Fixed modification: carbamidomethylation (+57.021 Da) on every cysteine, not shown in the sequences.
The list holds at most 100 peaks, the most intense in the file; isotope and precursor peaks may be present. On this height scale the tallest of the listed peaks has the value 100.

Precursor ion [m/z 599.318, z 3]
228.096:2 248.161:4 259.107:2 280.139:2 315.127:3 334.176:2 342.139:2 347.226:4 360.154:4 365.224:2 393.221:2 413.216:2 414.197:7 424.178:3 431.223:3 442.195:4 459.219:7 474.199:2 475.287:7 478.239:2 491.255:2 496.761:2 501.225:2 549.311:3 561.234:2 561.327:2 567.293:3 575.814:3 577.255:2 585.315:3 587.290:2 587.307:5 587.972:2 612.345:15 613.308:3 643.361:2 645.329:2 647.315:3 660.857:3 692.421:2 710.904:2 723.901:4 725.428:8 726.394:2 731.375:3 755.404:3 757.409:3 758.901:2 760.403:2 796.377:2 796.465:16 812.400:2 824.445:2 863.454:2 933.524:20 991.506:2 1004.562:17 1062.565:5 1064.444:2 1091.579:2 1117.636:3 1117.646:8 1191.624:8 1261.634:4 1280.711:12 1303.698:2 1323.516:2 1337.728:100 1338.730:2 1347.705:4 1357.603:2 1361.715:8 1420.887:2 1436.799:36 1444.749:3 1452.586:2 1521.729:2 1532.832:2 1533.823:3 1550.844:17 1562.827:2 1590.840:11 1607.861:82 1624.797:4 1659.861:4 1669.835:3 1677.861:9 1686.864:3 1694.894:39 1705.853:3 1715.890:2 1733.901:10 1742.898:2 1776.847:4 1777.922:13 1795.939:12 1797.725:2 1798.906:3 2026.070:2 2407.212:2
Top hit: TSGNVGYLAHAIHQVTK (near certain)
Elemental formula: C79H126N24O24; Calculated monoisotopic mass: 1794.9377 Da; Bond coverage: 15 of 16; Source protein: Aspartate aminotransferase, mitochondrial (Got2, P05202); Protein positions: 414-430; Organism: Mus musculus; Precursor neutral mass: 1794.932 Da; Cleavage: one end was not made by the enzyme; Order not fixed by the main ion series: T16-K17
Matched peaks:
228.096	b3-H2O
248.161	y2
280.139	int. AHA
334.176	int. GYL
342.139	b4-H2O
347.226	y3
360.154	b4
393.221	int. LAHA
431.223	a5
442.195	b5-NH3
459.219	b5
475.287	y4
612.345	y5
660.857	y12-NH3^2+
725.428	y6
796.465	y7
933.524	y8
1004.562	y9
1117.646	y10
1280.711	y11
1337.728	y12
1338.730	y12 iso1
1436.799	y13
1532.832	y14-H2O
1533.823	y14-NH3
1550.844	y14
1590.840	y15-NH3
1607.861	y15
1677.861	y16-NH3
1694.894	y16
1795.939	prec

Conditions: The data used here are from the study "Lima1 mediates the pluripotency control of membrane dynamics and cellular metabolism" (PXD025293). Taxon: Mus musculus. Sample conditions: treatment: proximity-dependent biotinylation of Lima1 interactors; extract: anti-biotin antibody enrichment of biotinylated peptides. The protein sample was treated with trypsin for digestion. The peptides were measured on timsTOF Pro. Note that fragments of known charge are reported as if singly charged.